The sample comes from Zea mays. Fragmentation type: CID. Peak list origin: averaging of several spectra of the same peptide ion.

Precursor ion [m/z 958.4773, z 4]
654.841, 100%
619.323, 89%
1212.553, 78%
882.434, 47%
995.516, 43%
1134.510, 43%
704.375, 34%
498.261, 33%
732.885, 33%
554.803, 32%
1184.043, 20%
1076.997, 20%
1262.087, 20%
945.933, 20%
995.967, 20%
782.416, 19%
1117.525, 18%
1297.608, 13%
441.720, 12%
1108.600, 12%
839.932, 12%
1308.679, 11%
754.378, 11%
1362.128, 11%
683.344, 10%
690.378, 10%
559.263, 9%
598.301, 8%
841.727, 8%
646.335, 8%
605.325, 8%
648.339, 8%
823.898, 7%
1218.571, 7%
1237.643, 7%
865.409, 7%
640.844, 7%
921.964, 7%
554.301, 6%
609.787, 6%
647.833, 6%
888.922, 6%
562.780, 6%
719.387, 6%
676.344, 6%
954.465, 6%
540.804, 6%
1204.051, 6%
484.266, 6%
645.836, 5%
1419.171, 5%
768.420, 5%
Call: IGHFVEAQILEAVGVDYVDESEVLTPADDAHHINK
Probability: 0.99
Formula: C170H260N44O57 | Bond coverage: 17 of 34 | Stretches of unproven order: I1-V5, Y17-V18, D19-E20, S21-L24, P26-D29, A30-K35
Identified fragments: 654.841 = b12++, 619.323 = b11++, 1212.553 = y22++, 882.434 = b8, 995.516 = b9, 1134.510 = y20++, 704.375 = b13++, 498.261 = b9++, 732.885 = b14++, 554.803 = b10++, 1184.043 = y21++, 1076.997 = y19++, 1262.087 = y23++, 945.933 = y17++, 782.416 = b15++, 1117.525 = y10, 1297.608 = y24++, 441.720 = b8++, 1108.600 = b10, 839.932 = b16++, 1308.679 = b12, 754.378 = b7, 1362.128 = y25++, 683.344 = b6, 559.263 = y10++, 841.727 = y23+++, 646.335 = b12-NH3++, 823.898 = y15++, 1218.571 = y11, 1237.643 = b11, 865.409 = y24+++, 554.301 = b5, 609.787 = y11++, 719.387 = y6, 1204.051 = y22-NH3++, 484.266 = QILE internal, 645.836 = b12-H2O++